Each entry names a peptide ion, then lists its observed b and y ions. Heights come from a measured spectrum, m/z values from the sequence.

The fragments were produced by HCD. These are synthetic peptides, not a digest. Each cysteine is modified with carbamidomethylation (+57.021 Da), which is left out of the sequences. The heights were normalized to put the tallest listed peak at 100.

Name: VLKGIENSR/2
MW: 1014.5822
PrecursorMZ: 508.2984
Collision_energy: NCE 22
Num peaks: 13
175.119 1 y1
213.160 11 b2
341.255 6 b3
376.194 4 y3
398.276 3 b4
402.222 100 y7++
458.764 21 y8++
505.237 10 y4
511.360 6 b5
618.321 4 y5
640.403 2 b6
675.342 47 y6
803.437 20 y7

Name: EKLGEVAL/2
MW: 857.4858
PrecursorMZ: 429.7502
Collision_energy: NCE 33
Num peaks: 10
132.102 100 y1
203.139 41 y2
258.145 13 b2
302.207 1 y3
371.229 13 b3
428.250 7 b4
557.293 12 b5
656.361 13 b6
727.398 7 b7
729.451 2 y7

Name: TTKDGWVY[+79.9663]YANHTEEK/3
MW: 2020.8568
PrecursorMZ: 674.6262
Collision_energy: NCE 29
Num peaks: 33
147.113 52 y1
203.103 44 b2
276.155 62 y2
322.156 14 y5++
331.198 8 b3
379.177 17 y6++
405.198 13 y3
414.696 9 y7++
446.225 28 b4
496.228 20 y8++
503.246 8 b5
506.246 44 y4
516.215 16 b8++
617.742 46 y9++
643.305 41 y5
667.277 58 y10++
689.325 39 b6
757.348 57 y6
758.816 8 b12++
760.316 21 y11++
788.394 32 b7
788.827 59 y12++
809.340 10 b13++
828.385 53 y7
846.341 100 y13++
873.862 20 b14++
910.388 86 y14++
938.383 14 b15++
960.912 9 y15++
991.448 55 y8
1031.423 24 b8
1234.478 46 y9
1333.546 6 y10

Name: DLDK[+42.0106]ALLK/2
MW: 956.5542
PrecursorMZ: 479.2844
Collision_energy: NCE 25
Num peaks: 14
147.113 11 y1
229.118 23 b2
260.197 9 y2
344.145 4 b3
365.229 4 y6++
373.281 5 y3
421.771 9 y7++
444.318 9 y4
514.251 2 b4
585.288 5 b5
614.424 16 y5
698.372 5 b6
729.451 100 y6
811.456 2 b7

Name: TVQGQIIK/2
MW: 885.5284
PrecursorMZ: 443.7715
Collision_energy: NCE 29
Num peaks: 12
147.113 13 y1
201.123 33 b2
260.197 13 y2
329.182 4 b3
343.713 2 y6++
373.281 7 y3
386.203 5 b4
393.248 4 y7++
501.340 4 y4
558.361 38 y5
686.420 100 y6
785.488 5 y7

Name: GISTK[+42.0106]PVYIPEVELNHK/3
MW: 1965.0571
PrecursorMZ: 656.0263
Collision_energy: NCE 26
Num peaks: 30
147.113 4 y1
171.113 13 b2
258.145 3 b3
359.193 8 b4
363.213 1 b7++
370.208 2 y6++
398.215 3 y3
444.745 1 b8++
483.256 64 y8++
511.299 7 y4
529.298 4 b5
539.798 5 y9++
621.330 4 y10++
626.351 1 b6
640.341 5 y5
670.864 3 y11++
719.390 85 y12++
725.419 4 b7
739.410 8 y6
804.443 29 y13++
854.967 4 y14++
868.452 6 y7
888.483 13 b8
898.483 15 y15++
965.505 100 y8
1001.567 4 b9
1078.589 8 y9
1241.652 11 y10
1340.721 1 y11
1437.774 14 y12